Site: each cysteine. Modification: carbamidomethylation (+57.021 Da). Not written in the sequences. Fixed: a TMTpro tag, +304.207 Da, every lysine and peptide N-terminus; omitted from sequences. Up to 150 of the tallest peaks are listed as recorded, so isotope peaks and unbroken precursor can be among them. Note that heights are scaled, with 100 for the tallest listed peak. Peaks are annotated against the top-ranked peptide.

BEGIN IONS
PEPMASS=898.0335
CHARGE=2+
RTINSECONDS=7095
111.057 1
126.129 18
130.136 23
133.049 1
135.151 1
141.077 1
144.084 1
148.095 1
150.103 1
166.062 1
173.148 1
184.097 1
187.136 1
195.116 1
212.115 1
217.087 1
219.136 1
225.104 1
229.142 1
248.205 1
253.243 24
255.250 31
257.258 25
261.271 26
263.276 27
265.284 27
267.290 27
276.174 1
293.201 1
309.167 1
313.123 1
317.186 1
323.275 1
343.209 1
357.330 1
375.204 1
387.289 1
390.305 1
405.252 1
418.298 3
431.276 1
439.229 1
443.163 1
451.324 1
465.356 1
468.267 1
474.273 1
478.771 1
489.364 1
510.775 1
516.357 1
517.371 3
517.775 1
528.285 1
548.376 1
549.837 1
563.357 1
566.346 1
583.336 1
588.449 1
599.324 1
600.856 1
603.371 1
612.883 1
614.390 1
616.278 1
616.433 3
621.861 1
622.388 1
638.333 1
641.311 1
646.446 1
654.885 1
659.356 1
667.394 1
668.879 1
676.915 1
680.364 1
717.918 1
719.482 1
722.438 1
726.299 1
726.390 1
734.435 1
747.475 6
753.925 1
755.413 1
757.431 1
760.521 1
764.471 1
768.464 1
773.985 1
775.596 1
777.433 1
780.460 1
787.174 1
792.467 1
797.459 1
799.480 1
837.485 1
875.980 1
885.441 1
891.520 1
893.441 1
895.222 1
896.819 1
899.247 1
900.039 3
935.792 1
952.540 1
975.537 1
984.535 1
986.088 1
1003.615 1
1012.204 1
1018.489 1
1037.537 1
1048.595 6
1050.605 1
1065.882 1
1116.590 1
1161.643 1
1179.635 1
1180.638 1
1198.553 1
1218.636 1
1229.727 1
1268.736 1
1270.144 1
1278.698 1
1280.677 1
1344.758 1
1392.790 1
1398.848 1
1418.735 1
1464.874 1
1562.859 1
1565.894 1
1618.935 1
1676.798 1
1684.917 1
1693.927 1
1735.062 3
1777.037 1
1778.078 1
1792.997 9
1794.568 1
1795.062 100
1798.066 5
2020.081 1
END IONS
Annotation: 451.324 = y(1) +K, 566.346 = y(2) +D, 667.394 = y(3) +T, 1048.595 = y(8), 1179.635 = y(9) +M, 1278.698 = y(10) +V, 418.298 = b(1) +I, 517.371 = b(2) +V, 616.433 = b(3) +V, 747.475 = b(4) +M, 1229.727 = b(10), 1344.758 = b(11) +D, 390.305 = a(1), 719.482 = a(4), 1795.062 = p, 126.129 = tag reporter, 130.136 = tag reporter, 135.151 = tag reporter, 1180.638 = y(9)+i
Peptide call: IVVMPGGGITDK
Estimated confidence: 0.90
Other contenders: none
Molecular formula: C68[13C]14H141N15[15N]4O22S; Mass error: -2.6 ppm; Intensity explained: 40%; Protein: Copper homeostasis protein cutC homolog (Cutc, A0A8C2M2K6); Location: 195-206; Protein's organism: Cricetulus griseus; Residues the ladder does not order: P5-I9

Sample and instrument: Origin (species): Cricetulus griseus. Conditions of this sample: run type: fraction series; strain: CHO-K1 GS; material: cells; extract: tryptic peptides, high pH reversed-phase fraction; fraction: fraction 4. Enzymatic digestion was performed using trypsin. Instrument | timsTOF Pro.